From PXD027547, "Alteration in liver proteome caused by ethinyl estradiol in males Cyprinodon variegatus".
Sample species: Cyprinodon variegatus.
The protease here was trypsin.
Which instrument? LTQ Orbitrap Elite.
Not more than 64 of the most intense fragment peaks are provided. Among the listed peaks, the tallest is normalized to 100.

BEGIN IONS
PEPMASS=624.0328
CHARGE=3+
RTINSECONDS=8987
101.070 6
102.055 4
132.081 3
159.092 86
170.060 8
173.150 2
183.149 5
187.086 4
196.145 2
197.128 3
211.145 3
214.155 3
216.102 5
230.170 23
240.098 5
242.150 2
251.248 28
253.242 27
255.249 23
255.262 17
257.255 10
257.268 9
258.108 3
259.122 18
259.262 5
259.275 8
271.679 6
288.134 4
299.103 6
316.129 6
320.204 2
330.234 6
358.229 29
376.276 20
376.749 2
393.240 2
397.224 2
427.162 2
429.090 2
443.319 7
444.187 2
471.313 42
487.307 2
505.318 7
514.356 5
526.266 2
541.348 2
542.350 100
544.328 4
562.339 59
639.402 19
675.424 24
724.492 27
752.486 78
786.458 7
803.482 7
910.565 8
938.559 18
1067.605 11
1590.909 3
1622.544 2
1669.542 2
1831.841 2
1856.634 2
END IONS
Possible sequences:
- [+229.1629]-QLAPIWEQLGEK[+229.1629], confident
PTMs: a TMT 6/10/11-plex tag on the N-terminus and a TMT 6/10/11-plex tag on K12
Molecular formula: C81[13C]8H142N18[15N]2O23
Calculated mass: 1869.0766 Da
Explained intensity: 76%
Species: Cyprinodon variegatus
Precursor neutral mass: 1869.077 Da
Identified fragments: 542.350 [b3], 159.092 [immonium W], 752.486 [b5], 562.339 [y3], 471.313 [b2], 358.229 [b1], 724.492 [a5], 675.424 [y4], 230.170 [tag ion], 376.276 [y1], 639.402 [b4], 938.559 [b6], 1067.605 [b7], 910.565 [a6], 505.318 [y2], 443.319 [a2], 786.458 [y5-NH3], 803.482 [y5], 316.129 [WE internal], 330.234 [a1], 101.070 [immonium Q], 240.098 [EQ-H2O internal], 514.356 [a3], 183.149 [PI-CO internal], 544.328 [y3-H2O], 102.055 [immonium E], 288.134 [WE-CO internal], 258.108 [EQ internal], 211.145 [PI internal], 214.155 [QL-CO internal], 526.266 [PIWE internal], 242.150 [QL internal], 444.187 [WEQ internal], 487.307 [y2-H2O], 397.224 [PIW internal], 393.240 [y5-H2O²⁺]